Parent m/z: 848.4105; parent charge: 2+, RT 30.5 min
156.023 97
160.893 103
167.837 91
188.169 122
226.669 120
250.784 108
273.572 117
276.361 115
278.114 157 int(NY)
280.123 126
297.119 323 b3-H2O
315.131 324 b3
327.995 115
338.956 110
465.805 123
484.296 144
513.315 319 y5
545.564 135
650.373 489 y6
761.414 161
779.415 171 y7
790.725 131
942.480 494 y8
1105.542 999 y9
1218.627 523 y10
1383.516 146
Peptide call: EANYLYYEHGPLAR (confidence 0.99)
Modified residues: none; Error: +0.7 ppm; Source protein: YD repeat protein (Fjoh_0606, A5FMC0); Residues: 2466-2479; Species: Flavobacterium johnsoniae; Order not fixed by the main ion series: E1-N3, G10-R14

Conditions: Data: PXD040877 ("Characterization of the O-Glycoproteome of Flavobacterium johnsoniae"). The material is from Flavobacterium johnsoniae UW101. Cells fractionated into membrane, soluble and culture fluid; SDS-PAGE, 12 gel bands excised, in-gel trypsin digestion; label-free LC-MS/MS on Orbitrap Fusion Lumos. The sample: strain: UW101; extract: SDS-PAGE gel bands, trypsin digest. Peptides were produced with trypsin as the protease. Instrument of acquisition: Orbitrap Fusion Lumos.